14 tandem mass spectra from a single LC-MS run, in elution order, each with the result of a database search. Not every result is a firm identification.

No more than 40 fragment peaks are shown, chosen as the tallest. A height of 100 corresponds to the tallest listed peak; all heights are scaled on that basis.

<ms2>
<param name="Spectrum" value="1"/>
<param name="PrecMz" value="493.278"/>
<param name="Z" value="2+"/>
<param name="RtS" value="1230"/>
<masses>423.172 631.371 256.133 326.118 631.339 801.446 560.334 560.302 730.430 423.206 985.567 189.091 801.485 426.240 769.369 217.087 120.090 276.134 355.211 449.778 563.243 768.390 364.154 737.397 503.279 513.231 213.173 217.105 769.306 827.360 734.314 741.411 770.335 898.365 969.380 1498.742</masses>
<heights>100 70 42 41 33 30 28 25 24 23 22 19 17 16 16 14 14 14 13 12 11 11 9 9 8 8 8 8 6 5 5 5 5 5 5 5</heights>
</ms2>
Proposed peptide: SPAVAGSALGR (confidence 90%)
What each peak is:
256.133	b3
355.211	b4
426.240	b5
503.279	y5
560.302	y6
631.339	y7
730.430	y8
801.446	y9

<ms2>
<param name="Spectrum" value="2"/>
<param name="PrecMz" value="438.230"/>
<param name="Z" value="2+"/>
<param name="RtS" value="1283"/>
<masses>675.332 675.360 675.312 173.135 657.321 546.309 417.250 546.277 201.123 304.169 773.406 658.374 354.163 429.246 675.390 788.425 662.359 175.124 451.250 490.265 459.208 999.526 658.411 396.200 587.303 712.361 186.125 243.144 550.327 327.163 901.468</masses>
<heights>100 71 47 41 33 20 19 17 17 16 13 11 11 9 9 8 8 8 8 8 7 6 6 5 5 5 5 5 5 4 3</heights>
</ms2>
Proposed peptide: SLEEIER (confidence 70%); SIEELER (confidence 25%)
What each peak is, taking the likeliest candidate:
173.135	a2
175.124	y1
201.123	b2
304.169	y2
417.250	y3
459.208	b4
546.277	y4
657.321	y5-H2O
675.332	y5
788.425	y6

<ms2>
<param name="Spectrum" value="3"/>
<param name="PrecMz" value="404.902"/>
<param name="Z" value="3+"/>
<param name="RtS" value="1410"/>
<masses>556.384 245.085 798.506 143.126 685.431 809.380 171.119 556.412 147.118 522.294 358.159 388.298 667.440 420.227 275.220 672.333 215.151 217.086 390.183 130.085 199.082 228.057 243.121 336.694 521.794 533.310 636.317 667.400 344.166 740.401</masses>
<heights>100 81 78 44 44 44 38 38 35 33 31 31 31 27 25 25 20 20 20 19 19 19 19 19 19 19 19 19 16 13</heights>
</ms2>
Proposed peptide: AVDEIEPALKK (confidence 95%)
What each peak is:
130.085	y1-NH3
147.118	y1
171.119	b2
275.220	y2
358.159	internal DEI
388.298	y3
521.794	y9²⁺
556.384	y5
667.400	y6-H2O
685.431	y6
798.506	y7

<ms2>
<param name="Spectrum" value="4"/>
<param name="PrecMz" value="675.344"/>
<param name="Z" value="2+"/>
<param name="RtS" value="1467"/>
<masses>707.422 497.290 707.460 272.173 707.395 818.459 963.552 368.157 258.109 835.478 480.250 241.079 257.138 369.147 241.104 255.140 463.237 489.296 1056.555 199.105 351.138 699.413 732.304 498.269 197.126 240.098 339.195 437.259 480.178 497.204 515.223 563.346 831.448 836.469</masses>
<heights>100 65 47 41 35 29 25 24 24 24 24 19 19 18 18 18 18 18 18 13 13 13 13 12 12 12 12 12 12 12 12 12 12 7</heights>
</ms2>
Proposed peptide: [+42.0106]-SEQQQPLPQPR (confidence 85%); anything else (confidence 15%)
What each peak is:
240.098	internal EQ-H2O
241.079	b2-H2O
255.140	y2-NH3
258.109	internal EQ
272.173	y2
369.147	b3-H2O
480.250	y4-NH3
497.204	b4-H2O
497.290	y4
515.223	b4
707.422	y6
818.459	y7-NH3
835.478	y7
836.469	y7+i
963.552	y8

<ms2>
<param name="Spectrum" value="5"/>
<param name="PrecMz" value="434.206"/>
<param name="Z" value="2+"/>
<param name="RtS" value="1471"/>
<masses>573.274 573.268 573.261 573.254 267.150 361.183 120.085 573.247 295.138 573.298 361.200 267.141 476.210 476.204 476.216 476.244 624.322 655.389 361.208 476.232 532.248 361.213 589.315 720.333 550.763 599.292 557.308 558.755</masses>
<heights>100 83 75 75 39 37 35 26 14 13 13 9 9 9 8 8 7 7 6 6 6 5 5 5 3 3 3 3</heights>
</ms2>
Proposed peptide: FFPDGER (confidence 95%)
What each peak is:
267.150	a2
361.183	y3
476.210	y4
573.261	y5
720.333	y6

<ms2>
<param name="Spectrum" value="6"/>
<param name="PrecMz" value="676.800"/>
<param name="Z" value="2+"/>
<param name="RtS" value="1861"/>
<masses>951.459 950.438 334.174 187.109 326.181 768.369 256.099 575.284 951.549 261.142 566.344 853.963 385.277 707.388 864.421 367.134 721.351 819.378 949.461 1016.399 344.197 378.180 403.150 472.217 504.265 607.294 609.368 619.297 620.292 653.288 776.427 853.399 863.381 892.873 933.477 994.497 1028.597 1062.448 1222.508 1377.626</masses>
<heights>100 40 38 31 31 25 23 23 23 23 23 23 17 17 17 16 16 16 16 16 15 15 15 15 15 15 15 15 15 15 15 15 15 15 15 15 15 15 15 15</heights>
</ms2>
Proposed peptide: EGSEPSFDKDEL (confidence 90%)
What each peak is:
256.099	b3-H2O
261.142	y2
403.150	b4
504.265	y4
619.297	y5
853.399	y7
950.438	y8
1062.448	y9-NH3

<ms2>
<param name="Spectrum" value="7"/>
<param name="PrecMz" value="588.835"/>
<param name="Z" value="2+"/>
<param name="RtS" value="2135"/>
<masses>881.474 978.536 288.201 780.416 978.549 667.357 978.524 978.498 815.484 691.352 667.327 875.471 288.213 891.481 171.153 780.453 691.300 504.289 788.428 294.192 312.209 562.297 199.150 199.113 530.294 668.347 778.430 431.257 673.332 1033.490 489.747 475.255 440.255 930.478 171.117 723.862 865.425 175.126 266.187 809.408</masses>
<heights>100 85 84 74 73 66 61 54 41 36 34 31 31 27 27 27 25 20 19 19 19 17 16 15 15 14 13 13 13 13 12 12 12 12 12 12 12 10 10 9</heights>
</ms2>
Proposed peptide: VVPTIYTDIR (confidence 90%)
What each peak is:
171.153	a2
199.150	b2
288.201	y2
475.255	internal PTIY
489.747	y8²⁺
504.289	y4
530.294	y9-H2O²⁺
667.327	y5
780.416	y6
881.474	y7
978.524	y8

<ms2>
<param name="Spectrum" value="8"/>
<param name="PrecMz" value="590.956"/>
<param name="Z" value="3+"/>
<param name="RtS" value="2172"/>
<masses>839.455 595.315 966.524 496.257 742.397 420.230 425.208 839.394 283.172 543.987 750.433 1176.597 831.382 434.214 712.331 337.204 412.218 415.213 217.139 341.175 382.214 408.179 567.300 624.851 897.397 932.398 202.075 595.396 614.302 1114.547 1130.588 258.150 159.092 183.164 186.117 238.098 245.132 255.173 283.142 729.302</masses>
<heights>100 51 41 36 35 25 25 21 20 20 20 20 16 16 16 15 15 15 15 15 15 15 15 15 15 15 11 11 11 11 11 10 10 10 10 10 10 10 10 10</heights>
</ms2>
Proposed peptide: EKTDWSNAPFVASYR (confidence 90%)
What each peak is:
159.092	immonium W
217.139	internal PF-CO
245.132	internal PF
258.150	b2
283.142	internal NAP
341.175	b3-H2O
408.179	y3-NH3
420.230	y7²⁺
425.208	y3
496.257	y4
595.315	y5
729.302	b6-H2O
742.397	y6
839.455	y7
932.398	b8

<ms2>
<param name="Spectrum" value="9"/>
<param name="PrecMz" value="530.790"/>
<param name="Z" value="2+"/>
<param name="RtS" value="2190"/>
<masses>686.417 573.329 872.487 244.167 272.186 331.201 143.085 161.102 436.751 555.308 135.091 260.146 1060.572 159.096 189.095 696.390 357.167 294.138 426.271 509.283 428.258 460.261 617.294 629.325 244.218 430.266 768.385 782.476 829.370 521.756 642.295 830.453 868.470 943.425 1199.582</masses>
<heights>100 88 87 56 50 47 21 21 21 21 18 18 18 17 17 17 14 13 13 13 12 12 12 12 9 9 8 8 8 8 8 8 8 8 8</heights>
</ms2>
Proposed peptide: STWIELSPK (confidence 98%)
What each peak is:
159.096	immonium W
244.167	y2
331.201	y3
357.167	b3-H2O
426.271	y4-H2O
436.751	y7²⁺
555.308	y5-H2O
573.329	y5
617.294	b5
686.417	y6
872.487	y7
1060.572	parent

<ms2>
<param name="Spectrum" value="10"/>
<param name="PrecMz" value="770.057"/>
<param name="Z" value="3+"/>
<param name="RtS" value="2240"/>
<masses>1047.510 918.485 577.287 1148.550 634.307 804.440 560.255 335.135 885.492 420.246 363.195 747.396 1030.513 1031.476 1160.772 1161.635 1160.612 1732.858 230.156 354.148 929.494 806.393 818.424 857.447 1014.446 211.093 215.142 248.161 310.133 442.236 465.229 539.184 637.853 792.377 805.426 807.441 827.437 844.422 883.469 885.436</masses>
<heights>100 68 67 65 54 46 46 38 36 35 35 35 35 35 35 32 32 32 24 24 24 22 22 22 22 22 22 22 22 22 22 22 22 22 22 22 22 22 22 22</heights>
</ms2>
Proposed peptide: NKYGNPPIYITENGIGDVDTK (confidence 90%)
What each peak is:
215.142	a2
230.156	y2-H2O
248.161	y2
335.135	internal YGN
363.195	y3
560.255	b5-NH3
577.287	b5
634.307	y6
747.396	y7
804.440	y8
857.447	b16-H2O²⁺
918.485	y9
1030.513	b9-NH3
1047.510	b9
1148.550	y11
1160.612	b10

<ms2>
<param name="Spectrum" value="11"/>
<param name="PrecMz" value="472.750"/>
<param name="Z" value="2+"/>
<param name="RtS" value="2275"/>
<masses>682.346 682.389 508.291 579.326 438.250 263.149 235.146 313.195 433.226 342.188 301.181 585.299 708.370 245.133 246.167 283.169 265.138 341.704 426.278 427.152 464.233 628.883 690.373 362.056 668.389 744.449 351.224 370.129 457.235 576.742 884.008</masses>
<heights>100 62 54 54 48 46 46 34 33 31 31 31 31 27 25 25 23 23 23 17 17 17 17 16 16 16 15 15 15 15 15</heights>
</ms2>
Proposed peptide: YVPFSFGK (confidence 80%); anything else (confidence 20%)
What each peak is:
235.146	a2
245.133	b2-H2O
263.149	b2
342.188	b3-H2O
438.250	y4
464.233	parent-NH3²⁺
585.299	y5
682.346	y6

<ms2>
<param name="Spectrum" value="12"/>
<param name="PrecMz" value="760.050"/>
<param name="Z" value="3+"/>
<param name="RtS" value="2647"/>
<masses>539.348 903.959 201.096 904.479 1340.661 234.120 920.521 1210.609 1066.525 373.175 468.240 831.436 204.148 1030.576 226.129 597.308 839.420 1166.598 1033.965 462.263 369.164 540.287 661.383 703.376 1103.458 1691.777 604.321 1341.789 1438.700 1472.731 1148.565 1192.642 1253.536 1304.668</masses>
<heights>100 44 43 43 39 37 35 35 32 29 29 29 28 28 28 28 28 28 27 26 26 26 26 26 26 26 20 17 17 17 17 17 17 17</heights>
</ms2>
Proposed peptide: unknown

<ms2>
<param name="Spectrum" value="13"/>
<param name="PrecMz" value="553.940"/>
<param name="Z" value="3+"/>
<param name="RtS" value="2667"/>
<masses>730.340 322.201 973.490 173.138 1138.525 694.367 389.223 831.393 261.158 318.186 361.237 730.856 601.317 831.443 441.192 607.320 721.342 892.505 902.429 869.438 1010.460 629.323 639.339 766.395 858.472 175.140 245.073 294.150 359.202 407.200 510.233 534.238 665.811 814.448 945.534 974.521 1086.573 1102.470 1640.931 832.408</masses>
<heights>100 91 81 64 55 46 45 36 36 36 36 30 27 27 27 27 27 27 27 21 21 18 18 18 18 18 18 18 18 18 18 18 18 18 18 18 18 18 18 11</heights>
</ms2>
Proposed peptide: SLEEDIAAHVTGDFR (confidence 98%)
What each peak is:
407.200	y7-H2O²⁺
441.192	b4-H2O
601.317	y11²⁺
665.811	y12²⁺
694.367	y6
721.342	y13-H2O²⁺
730.340	y13²⁺
831.393	y7
832.408	y7+i
902.429	y8
973.490	y9
1086.573	y10

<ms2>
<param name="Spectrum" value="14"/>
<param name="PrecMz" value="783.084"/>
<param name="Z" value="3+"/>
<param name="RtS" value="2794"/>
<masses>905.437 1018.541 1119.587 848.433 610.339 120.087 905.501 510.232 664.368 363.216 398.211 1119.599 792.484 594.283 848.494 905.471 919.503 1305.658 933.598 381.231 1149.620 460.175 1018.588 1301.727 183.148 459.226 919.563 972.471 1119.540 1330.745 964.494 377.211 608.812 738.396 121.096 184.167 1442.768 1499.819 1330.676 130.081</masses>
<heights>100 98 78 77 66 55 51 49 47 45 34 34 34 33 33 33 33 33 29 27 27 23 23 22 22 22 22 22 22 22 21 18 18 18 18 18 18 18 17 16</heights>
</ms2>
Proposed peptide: FSFQPLRENPLLGPSSSTLEK (confidence 90%)
What each peak is:
510.232	b4
608.812	b10²⁺
610.339	internal PLREN
664.368	y6
848.433	y8
905.471	y9
919.503	y17²⁺
1018.541	y10
1119.540	b9
1442.768	b12
1499.819	b13

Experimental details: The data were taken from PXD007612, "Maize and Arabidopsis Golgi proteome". Species listed for the study: Arabidopsis thaliana and Zea mays. Sucrose-gradient flotation centrifugation of membranes, optional free-flow electrophoresis fractionation, acetone precipitation, overnight trypsin digestion; nanoLC on C18 ChromXP trap and analytical columns (120 min) coupled to a TripleTOF 5600 plus. Peptides were generated by digestion with trypsin. The instrument was TripleTOF 5600.